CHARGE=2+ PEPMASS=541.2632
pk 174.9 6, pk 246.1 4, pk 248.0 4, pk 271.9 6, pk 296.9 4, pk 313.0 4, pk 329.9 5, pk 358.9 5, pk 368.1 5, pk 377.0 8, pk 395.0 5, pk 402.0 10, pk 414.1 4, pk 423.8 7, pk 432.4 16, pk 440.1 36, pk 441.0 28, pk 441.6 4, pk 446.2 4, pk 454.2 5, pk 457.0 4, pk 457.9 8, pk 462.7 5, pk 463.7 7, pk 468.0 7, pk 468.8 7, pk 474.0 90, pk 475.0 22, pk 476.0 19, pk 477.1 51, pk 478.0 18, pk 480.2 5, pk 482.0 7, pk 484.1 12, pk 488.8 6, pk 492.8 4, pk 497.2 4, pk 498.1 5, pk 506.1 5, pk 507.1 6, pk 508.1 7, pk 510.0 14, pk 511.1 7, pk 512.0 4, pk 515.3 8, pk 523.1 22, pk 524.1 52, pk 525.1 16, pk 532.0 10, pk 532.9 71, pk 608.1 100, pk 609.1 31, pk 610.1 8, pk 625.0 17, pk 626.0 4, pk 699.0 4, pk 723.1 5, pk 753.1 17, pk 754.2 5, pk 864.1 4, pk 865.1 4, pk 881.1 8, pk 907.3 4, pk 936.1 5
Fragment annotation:
| m/z | ion |
|---|---|
| 246.1 | y2 +AR |
| 608.1 | y5 +PQH |
| 440.1 | y7(2+) +RD |
| 474.0 | b4 |
| 907.3 | b8 |
| 475.0 | b4 13C |
| 609.1 | y5 13C |
Proposed peptide: SDRDPQHAR (high)
Modifications: none
Calculated monoisotopic mass: 1080.5061 Da
Precursor mass error: +5.3 ppm
Share of listed intensity explained: 32%
Bond coverage: 4 of 8
Protein match: Outer membrane protein assembly factor BamD (bamD, P0AC04)
Residues: 133-141
Taxon: Escherichia coli
Observed mass: 1080.512 Da
Residues the ladder does not order: S1-D2, R3-D4, P5-H7

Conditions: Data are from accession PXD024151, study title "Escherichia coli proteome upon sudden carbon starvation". organism=Escherichia coli. Recorded for this sample: material: cells. Cleaved with trypsin. Peptides were fragmented with CID and the spectra were recorded on LTQ Orbitrap Elite. Expect fragment mass errors of up to 0.5 m/z.